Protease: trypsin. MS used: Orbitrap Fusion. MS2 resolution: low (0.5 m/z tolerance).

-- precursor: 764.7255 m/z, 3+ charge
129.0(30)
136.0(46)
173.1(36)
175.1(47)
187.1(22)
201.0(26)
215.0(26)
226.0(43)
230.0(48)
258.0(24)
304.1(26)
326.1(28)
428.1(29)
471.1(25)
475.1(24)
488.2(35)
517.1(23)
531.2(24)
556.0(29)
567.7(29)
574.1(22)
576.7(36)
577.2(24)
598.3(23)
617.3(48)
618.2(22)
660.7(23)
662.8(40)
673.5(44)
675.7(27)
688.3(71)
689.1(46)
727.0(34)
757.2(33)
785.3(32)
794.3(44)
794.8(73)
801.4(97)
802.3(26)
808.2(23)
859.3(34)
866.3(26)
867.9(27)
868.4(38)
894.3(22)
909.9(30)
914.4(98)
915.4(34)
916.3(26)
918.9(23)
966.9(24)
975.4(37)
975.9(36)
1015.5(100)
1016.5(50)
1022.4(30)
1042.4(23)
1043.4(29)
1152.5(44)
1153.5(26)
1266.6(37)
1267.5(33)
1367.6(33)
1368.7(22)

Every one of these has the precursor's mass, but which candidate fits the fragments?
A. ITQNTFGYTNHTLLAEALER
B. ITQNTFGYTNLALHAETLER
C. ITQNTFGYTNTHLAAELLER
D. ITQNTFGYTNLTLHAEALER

A
Per candidate, the matched b and y ions number 17 for A, 12 for B, 13 for C and 14 for D.

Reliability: 99%
Annotation: 136.0 = imm. Y, 175.1 = y1+, 187.1 = a2+, 215.0 = b2+, 304.1 = y2+, 326.1 = b3-NH3+, 488.2 = y4+, 567.7 = y10-H2O++, 576.7 = y10++, 617.3 = y5+, 618.2 = y5+ M+1, 688.3 = y6+, 727.0 = y19+++, 794.8 = y14++, 801.4 = y7+, 802.3 = y7+ M+1, 868.4 = y15++, 909.9 = y16-NH3++ or y16-H2O++, 914.4 = y8+, 915.4 = y8+ M+1, 918.9 = y16++, 966.9 = y17-NH3++ or y17-H2O++, 975.4 = y17++, 1015.5 = y9+, 1016.5 = y9+ M+1, 1152.5 = y10+, 1153.5 = y10+ M+1, 1266.6 = y11+, 1267.5 = y11+ M+1, 1367.6 = y12+, 1368.7 = y12+ M+1